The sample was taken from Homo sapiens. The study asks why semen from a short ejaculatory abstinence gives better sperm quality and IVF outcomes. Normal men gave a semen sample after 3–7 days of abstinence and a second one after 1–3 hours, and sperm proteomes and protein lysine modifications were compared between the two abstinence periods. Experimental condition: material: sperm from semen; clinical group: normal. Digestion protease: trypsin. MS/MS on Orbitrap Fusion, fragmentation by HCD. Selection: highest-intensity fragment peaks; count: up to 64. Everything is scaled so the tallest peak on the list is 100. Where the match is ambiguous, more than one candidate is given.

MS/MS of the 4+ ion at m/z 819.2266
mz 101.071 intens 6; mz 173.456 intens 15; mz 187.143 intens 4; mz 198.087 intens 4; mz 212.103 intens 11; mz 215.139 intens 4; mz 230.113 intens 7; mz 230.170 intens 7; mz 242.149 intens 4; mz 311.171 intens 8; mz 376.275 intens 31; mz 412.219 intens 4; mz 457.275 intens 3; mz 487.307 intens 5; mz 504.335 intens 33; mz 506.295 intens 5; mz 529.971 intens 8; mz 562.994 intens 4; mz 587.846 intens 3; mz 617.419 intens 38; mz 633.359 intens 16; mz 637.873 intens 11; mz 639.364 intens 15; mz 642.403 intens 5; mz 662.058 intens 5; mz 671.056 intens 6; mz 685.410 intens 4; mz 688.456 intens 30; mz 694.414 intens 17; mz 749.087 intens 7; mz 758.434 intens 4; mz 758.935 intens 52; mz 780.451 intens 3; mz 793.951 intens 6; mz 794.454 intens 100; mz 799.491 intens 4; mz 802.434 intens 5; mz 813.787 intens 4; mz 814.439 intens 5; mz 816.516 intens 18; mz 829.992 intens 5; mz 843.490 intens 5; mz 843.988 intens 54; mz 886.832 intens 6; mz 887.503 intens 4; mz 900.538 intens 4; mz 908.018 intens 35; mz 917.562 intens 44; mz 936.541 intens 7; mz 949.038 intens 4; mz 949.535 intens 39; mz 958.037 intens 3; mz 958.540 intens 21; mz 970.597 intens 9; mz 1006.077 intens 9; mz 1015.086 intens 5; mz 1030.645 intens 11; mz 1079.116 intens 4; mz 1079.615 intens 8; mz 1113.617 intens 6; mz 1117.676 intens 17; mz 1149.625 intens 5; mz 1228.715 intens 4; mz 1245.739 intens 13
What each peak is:
| m/z | ion |
|---|---|
| 376.28 | y1 +K[TMT6plex] |
| 504.34 | y2 +Q |
| 617.42 | y3 +L |
| 688.46 | y4 +A |
| 816.52 | y5 +Q |
| 917.56 | y6 +T |
| 1030.65 | y7 +I |
| 1117.68 | y8 +S |
| 1245.74 | y9 +Q |
| 1079.62 | y18 2+ |
| 637.87 | b8 2+ |
| 694.41 | b9 2+ +L |
| 758.94 | b10 2+ +E |
| 794.45 | b11 2+ +A |
| 843.99 | b12 2+ +V |
| 908.02 | b13 2+ +Q |
| 958.54 | b14 2+ +T |
| 1015.09 | b15 2+ +I |
| 1079.12 | b16 2+ +Q |
| 487.31 | y2-NH3 |
| 799.49 | y5-NH3 |
| 900.54 | y6-NH3 |
| 1228.72 | y9-NH3 |
| 685.41 | b9-H2O 2+ |
| 949.54 | b14-H2O 2+ |
| 1006.08 | b15-H2O 2+ |
| 1113.62 | b17-H2O 2+ |
| 187.14 | int(TL-CO) |
| 212.10 | int(QT-H2O) |
| 215.14 | int(TL) |
| 230.11 | int(QT) |
| 242.15 | int(IQ) |
| 101.07 | imm(Q) |
| 230.17 | cleaved tag |
Best hit: [TMT6plex]-TK[TMT6plex]EEVAGTLEAVQTIQSITQALQK[TMT6plex], near certain, 99%
PTMs: a TMT 6/10/11-plex tag on the N-terminus, a TMT 6/10/11-plex tag on K2 and a TMT 6/10/11-plex tag on K24
Chemical formula: C135[13C]12H252N33[15N]3O46
From protein: F-BAR domain only protein 2 (FCHO2, Q0JRZ9)
Protein positions: 115-138
Order not shown by the fragments: T1-A6, G7-T8